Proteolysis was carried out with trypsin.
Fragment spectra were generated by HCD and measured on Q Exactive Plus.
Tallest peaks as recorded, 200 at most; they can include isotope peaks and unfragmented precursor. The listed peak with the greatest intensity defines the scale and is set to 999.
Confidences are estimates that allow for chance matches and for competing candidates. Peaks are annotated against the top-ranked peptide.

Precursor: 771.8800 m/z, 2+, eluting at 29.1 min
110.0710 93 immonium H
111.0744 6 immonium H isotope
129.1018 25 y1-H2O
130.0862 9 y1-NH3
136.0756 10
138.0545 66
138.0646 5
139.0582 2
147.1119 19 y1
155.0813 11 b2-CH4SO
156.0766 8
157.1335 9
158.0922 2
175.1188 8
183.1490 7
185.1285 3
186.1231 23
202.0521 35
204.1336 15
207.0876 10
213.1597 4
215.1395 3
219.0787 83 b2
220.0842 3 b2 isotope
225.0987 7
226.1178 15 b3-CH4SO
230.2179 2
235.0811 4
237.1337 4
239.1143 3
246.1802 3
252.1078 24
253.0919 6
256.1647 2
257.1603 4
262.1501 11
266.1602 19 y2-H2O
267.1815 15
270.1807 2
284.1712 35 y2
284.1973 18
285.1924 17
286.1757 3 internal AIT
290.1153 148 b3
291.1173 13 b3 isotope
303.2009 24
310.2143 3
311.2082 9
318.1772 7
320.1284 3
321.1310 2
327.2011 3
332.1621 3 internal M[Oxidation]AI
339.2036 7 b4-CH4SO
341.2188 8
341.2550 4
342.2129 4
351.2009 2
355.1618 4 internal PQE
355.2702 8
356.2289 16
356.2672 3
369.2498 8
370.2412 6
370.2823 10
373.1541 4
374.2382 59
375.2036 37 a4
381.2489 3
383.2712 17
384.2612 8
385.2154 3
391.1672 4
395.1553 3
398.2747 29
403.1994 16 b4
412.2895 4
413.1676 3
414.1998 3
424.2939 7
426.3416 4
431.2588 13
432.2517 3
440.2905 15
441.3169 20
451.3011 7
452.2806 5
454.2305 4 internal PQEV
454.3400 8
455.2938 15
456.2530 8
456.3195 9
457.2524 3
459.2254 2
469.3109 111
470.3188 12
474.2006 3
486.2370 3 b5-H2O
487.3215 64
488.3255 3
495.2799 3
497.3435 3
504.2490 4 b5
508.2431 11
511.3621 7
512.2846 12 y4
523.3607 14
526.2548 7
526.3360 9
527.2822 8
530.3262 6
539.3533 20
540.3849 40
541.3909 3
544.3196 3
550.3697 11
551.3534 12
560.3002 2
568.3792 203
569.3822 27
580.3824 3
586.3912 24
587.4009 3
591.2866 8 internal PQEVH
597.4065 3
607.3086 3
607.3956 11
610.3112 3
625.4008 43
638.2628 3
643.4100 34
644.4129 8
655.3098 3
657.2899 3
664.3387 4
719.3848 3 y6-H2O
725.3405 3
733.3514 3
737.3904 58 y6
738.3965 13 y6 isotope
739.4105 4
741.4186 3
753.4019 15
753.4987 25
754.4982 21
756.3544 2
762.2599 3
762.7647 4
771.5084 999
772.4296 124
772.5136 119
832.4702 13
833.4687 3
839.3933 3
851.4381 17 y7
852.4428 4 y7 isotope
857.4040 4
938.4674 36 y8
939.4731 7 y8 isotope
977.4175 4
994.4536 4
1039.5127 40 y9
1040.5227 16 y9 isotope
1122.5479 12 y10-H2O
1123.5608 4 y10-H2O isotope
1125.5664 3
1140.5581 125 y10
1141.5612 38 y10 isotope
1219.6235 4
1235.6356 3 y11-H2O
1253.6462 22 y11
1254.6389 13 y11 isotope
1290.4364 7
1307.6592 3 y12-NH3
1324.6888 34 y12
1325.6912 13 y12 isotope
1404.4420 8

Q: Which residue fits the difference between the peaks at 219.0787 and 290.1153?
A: Gap 71.0366: alanine (A), residue mass 71.0371.

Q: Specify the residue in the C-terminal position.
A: K, that is, lysine.

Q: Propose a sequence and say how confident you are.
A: AM[Oxidation]AITTSNPQEVHK
Conf.: secure

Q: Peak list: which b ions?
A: b2, b3, b4 and b5.

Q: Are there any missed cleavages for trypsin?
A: No missed cleavages.

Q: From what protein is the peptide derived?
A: Ribosome biogenesis GTPase A (VC_A0528, Q9KM60), residues 86 to 99.

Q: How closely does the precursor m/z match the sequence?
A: With a calculated m/z of 771.8827, the error comes to -3.5 ppm.